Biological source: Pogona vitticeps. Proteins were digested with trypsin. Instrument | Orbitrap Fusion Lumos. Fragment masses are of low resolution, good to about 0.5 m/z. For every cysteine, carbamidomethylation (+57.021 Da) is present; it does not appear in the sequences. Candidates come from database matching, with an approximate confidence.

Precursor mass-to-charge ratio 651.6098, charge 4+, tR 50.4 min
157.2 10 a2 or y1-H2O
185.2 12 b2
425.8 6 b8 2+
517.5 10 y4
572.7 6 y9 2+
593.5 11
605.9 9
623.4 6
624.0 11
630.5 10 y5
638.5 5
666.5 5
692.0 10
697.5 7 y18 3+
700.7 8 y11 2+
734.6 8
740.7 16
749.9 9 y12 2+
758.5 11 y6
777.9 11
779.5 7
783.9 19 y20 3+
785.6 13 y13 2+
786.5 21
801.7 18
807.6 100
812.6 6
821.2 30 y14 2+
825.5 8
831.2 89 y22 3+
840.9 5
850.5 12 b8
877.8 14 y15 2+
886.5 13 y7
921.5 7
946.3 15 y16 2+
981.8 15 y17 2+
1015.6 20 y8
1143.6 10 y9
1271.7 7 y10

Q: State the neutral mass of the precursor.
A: Take the m/z, subtract 1.00728, multiply what remains by 4, and you get 2602.410 Da.

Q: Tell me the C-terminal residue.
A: Arginine (R).

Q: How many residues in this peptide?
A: A total of 23 residues.

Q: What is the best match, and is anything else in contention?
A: IAAEEKAHLAAVQQKEQQLLQTR (99%)

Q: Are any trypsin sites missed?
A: 2, after K6 and K15.

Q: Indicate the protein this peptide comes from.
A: Plectin isoform X1 (PLEC, A0A6J0ULI9), residues 2192 to 2214.